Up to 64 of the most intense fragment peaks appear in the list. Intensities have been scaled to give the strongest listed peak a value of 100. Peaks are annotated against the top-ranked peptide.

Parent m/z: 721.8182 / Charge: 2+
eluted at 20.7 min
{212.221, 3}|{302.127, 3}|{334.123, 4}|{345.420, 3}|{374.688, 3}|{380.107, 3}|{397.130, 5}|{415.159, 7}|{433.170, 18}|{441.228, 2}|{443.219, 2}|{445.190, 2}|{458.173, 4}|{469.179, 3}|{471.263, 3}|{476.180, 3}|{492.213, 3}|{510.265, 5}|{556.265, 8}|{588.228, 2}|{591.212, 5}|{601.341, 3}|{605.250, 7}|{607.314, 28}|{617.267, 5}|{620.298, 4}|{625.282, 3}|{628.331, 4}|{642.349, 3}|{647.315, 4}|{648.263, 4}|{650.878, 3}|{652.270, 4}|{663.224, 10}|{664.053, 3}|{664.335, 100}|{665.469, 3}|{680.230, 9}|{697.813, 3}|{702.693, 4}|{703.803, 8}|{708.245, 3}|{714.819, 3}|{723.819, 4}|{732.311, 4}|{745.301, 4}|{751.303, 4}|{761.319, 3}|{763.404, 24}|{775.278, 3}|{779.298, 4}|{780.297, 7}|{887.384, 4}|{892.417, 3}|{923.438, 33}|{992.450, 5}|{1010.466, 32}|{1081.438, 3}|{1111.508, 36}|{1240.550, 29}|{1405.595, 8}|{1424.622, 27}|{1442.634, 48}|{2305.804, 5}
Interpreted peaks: y4 510.27, y5 607.31, y6 664.34, y7 763.40, y8 923.44, y9 1010.47, y10 1111.51, y10 2+ 556.27, y11 1240.55, b4 433.17, b6 680.23, b7 779.30, y6-NH3 647.32, y9-H2O 992.45, b4-H2O 415.16, a7 751.30, precursor 1442.63
Possible identities:
#1 MAETSC(+57.02)VGPFTSR 0.99
Modifications: carbamidomethylation on C6
Molecular formula: C59H95N17O21S2
Error: -7.7 ppm
Intensity explained: 66%
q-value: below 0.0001
From protein: Mannan endo-1,6-alpha-mannosidase (PDIGIT_LOCUS5056, A0A9W4UCZ5)
Measured neutral mass: 1441.622 Da

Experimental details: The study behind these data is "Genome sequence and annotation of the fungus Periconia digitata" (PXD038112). Species: Periconia digitata. Sample details: strain: Y3 (CNCM I-4278); material: mycelium. Proteolysis: trypsin. The mass spectrometer was timsTOF Pro.